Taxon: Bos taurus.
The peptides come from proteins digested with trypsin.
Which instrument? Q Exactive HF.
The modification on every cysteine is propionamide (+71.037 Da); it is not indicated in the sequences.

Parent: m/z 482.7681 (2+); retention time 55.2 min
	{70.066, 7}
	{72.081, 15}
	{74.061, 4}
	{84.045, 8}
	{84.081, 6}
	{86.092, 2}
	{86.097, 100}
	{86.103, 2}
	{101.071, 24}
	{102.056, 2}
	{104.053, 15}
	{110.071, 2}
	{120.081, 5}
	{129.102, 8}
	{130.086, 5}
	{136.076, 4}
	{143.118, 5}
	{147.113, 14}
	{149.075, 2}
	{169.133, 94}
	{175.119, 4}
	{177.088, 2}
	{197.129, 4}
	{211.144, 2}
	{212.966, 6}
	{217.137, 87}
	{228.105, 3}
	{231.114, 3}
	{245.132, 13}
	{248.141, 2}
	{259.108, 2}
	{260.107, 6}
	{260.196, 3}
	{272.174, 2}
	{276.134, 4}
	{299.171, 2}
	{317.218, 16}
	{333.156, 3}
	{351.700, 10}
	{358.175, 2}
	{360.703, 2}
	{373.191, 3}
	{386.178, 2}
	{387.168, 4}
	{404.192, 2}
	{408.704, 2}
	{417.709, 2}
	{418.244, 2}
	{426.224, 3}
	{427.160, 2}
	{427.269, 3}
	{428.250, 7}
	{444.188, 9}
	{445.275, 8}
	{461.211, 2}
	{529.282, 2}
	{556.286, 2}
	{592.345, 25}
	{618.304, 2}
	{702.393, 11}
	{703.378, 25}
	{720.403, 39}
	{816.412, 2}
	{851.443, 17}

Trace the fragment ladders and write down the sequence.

The 2+ precursor ion, m/z 482.7681, has neutral mass 963.522 Da.

For the y series, read from the C-terminus and start from water plus a proton (19.018):
y1 147.113: +128.095 = K
y2 260.196: +113.083 = L/I
y3 317.218: +57.022 = G
y4 445.275: +128.057 = Q
y5 592.345: +147.070 = F
y6 720.403: +128.058 = Q
y7 851.443: +131.040 = M
Delta (MH+ - last y): 113.09 = L/I

b ladder from the N-terminus, baseline proton = 1.007:
b2 245.132: +244.125 = a gap that fits F + P, or L/I + M (order open)
b3 373.191: +128.059 = Q

Result: LMQFQGLK, 963.521 Da (calculated). The masses do not tell L from I, so that choice is not read from the ladders.

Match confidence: very high, 99%
Peak labels: imm Q-17 84.045, imm K-17 84.081, imm L/I 86.097, imm Q 101.071, imm M 104.053, imm F 120.081, y1-18 129.102, y1-17 130.086, y1 147.113, a2 217.137, b2 245.132, internal QF-28 248.141, internal MQ 260.107, y2 260.196, internal QF 276.134, internal QGL 299.171, y3 317.218, internal FQG 333.156, y6^2 360.703, b3 373.191, internal QFQ 404.192, y7-17^2 417.709, y7^2 426.224, y4-17 428.250, y4 445.275, internal QFQG 461.211, y5 592.345, y6-17 703.378, y6 720.403, y7 851.443